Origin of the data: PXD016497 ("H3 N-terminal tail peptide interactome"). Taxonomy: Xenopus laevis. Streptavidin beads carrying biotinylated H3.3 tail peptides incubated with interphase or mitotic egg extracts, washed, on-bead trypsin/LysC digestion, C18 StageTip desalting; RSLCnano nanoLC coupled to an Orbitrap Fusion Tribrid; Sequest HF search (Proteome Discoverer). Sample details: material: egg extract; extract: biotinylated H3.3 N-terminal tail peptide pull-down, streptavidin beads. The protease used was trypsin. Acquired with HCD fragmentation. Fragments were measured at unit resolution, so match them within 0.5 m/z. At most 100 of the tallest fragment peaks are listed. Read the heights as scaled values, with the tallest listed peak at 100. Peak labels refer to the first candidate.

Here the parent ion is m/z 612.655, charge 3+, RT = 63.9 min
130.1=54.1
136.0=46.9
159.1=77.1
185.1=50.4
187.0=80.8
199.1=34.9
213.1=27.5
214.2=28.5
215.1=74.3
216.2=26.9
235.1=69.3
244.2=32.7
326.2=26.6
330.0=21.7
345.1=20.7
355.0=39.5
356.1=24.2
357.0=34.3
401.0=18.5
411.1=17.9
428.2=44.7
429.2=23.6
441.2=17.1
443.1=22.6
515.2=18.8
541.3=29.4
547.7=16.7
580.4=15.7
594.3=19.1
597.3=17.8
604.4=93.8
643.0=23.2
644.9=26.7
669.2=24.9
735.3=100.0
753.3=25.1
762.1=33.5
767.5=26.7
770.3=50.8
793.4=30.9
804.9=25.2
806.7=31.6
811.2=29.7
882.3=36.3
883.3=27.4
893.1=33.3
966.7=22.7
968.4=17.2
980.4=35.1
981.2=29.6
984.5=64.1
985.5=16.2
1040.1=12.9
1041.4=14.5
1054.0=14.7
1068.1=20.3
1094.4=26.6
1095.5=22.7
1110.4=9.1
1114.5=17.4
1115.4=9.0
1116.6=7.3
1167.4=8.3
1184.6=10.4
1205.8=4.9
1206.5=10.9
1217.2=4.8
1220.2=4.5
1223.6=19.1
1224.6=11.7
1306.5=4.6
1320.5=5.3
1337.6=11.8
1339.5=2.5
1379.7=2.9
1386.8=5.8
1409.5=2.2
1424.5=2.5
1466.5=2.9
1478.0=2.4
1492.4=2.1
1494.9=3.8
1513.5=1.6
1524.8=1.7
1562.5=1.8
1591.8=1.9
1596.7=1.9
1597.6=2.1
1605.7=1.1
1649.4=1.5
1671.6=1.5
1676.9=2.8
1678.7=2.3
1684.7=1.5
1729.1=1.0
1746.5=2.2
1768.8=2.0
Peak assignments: y6 (735.3); y8 +TG (893.1); y9 +S (980.4); y10 +N (1094.4); y10 2+ (547.7); y11 +E (1223.6); y12 2+ +L (669.2); y14 2+ +DA (762.1); y15 2+ +V (811.2); y15 3+ (541.3); b2 +VD (215.1); b15 2+ (767.5); y11-NH3 (1206.5); b4-H2O (411.1); a2 (187.0); a4 (401.0); y10 M+1 (1095.5); y11 M+1 (1224.6)
Peptide: VDVDALENSTGATFIRK
Match probability: 0.99
Modified residues: none
Calculated monoisotopic mass: 1834.9425 Da
Intensity explained: 29%
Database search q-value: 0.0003
Precursor neutral mass: 1834.943 Da
Order taken from the database: V1-D2, D4-A5, T10-G11, A12-I15, R16-K17